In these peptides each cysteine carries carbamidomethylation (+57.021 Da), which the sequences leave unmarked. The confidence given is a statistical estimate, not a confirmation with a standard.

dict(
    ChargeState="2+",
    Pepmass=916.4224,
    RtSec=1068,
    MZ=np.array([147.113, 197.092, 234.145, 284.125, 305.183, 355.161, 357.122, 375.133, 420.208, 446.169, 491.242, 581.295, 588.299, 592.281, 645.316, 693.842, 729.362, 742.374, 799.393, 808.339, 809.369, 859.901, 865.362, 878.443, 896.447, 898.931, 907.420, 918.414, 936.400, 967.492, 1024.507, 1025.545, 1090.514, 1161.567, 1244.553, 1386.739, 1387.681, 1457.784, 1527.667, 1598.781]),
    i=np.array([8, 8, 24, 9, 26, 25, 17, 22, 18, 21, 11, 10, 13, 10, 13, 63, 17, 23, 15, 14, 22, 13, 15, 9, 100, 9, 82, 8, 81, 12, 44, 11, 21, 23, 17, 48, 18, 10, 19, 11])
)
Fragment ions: 896.45 y10 | 907.42 precursor-H2O(2+) | 936.40 b9 | 693.84 y15(2+) | 1024.51 y12 | 305.18 y3 | 355.16 int(PADA) | 234.15 y2 | 1161.57 y13 | 742.37 y8 | 809.37 y17(2+) | 375.13 b3 | 446.17 b4 | 1527.67 b16 | 420.21 y4 | 729.36 y16(2+) | 357.12 b3-H2O | 1244.55 b13 | 799.39 y9 | 865.36 b8 | 808.34 b7 | 645.32 y7 | 859.90 y18(2+) | 588.30 y6 | 967.49 y11 | 491.24 y5 | 878.44 y10-H2O | 284.13 int(PAD) | 197.09 b2-H2O | 147.11 y1
Proposed sequence: [Acetyl]-ATCAPQHGAPGPGPADASK, 0.99
Modified residues: acetylation on the N-terminus
Chemical formula: C76H118N24O27S
Precursor error: -0.9 ppm
Matched intensity: 83%
Cleavages seen: 17 of 18
Protein: Filamin-A (FLNA, P21333)
Protein positions: 2541-2559
Taxon: Homo sapiens
Neutral mass: 1830.830 Da
Stretches of unproven order: P5-Q6

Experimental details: Taxon: Homo sapiens. Protein extracts digested with trypsin, each sample separated into about 24 fractions, analysed by nanoLC-MS/MS on LTQ Orbitrap Velos or LTQ Orbitrap Elite. Digestion: trypsin. Which fragmentation method? HCD.